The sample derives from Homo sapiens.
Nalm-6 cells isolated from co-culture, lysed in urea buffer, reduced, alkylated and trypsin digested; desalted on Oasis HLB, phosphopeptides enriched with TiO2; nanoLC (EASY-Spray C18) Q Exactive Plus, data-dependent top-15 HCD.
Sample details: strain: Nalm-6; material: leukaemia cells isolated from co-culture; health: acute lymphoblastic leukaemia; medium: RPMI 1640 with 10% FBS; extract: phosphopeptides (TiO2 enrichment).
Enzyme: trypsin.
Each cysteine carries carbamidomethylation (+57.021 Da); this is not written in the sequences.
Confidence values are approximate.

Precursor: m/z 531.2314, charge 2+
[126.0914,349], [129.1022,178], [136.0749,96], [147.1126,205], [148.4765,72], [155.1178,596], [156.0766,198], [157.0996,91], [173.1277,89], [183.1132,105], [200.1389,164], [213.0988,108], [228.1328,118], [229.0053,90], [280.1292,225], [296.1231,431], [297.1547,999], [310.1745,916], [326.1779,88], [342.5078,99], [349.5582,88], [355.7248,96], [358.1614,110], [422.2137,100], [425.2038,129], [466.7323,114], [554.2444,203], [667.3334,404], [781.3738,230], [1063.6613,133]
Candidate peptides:
1) S(ph)LNLEDYK: secure, 99%
Calculated monoisotopic mass: 1060.4478 Da
Explained intensity: 57%
Bond coverage: 6 of 7
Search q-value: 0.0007
Source protein: RNA polymerase-associated protein RTF1 homolog (RTF1, Q92541)
Species: Homo sapiens
What each peak is: 297.1547 [b3-98] | 310.1745 [y2] | 667.3334 [y5] | 781.3738 [y6] | 147.1126 [y1] | 554.2444 [y4] | 129.1022 [y1-18] | 200.1389 [internal LN-28] | 425.2038 [y3] | 228.1328 [internal LN] | 358.1614 [internal LED] | 183.1132 [b2-98] | 136.0749 [imm Y]